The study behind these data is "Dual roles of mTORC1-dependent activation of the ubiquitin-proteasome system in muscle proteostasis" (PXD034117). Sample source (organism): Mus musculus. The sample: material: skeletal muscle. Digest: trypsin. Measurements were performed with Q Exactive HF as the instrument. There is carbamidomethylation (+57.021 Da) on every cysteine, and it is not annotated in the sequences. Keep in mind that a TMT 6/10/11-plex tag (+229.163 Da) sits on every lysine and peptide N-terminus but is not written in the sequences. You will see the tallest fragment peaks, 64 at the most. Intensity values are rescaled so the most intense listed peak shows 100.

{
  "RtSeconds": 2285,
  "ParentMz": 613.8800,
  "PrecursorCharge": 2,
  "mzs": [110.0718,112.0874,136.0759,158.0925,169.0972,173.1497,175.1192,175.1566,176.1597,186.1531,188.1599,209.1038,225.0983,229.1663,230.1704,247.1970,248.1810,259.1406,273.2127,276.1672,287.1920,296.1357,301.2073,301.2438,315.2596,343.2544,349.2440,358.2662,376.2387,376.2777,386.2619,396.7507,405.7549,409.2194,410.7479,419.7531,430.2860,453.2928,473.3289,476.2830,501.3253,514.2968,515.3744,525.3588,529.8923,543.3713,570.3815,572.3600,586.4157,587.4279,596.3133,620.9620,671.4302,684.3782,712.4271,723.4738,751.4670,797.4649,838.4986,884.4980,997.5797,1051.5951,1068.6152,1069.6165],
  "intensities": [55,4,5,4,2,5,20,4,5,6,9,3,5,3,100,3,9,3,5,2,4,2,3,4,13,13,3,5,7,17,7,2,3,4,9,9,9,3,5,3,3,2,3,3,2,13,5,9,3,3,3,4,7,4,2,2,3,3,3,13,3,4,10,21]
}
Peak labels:
y1 +R	175.1192
y2 +T	276.1672
y4 +SL	476.2830
y6 +AH	684.3782
y7 +L	797.4649
y8 +S	884.4980
b1 +I	343.2544
b2 +S	430.2860
b3 +L	543.3713
b5 +AH	751.4670
b5++	376.2387
b6 +S	838.4986
b6++	419.7531
y1-NH3	158.0925
y2-NH3	259.1406
y5-NH3	596.3133
b3-H2O	525.3588
b6-H2O++	410.7479
a1	315.2596
a3	515.3744
a5	723.4738
int(AHS)	296.1357
int(SLAH)	409.2194
imm(H)	110.0718
imm(R-NH3)	112.0874
tag ion	230.1704
Candidate: ISLAHSLTR (prob. 99%)
Modified residues: only the fixed ones
Theoretical neutral mass: 1225.7346 Da
Matched intensity: 61%
Bonds covered: 7 of 8